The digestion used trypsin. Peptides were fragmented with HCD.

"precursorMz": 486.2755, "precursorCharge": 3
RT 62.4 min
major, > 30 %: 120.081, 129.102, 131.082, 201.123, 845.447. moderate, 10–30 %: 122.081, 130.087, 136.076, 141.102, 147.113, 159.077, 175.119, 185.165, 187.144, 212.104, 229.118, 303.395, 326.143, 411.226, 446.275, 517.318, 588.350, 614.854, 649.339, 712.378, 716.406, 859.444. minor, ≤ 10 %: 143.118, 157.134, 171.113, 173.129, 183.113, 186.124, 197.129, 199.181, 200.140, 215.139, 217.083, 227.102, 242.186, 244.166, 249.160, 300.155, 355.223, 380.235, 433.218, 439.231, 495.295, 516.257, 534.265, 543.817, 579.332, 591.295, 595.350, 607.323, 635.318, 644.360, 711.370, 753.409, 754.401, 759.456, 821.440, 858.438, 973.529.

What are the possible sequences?
DLAALKEQAAGLTR - high

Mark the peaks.
175.119 [y1] | 186.124 [y3-18^2] | 201.123 [a2] | 229.118 [b2] | 300.155 [b3] | 446.275 [y4] | 543.817 [y10^2] | 579.332 [y11^2] | 588.350 [y6] | 595.350 [b6-17] | 614.854 [y12^2] | 716.406 [y7] | 845.447 [y8]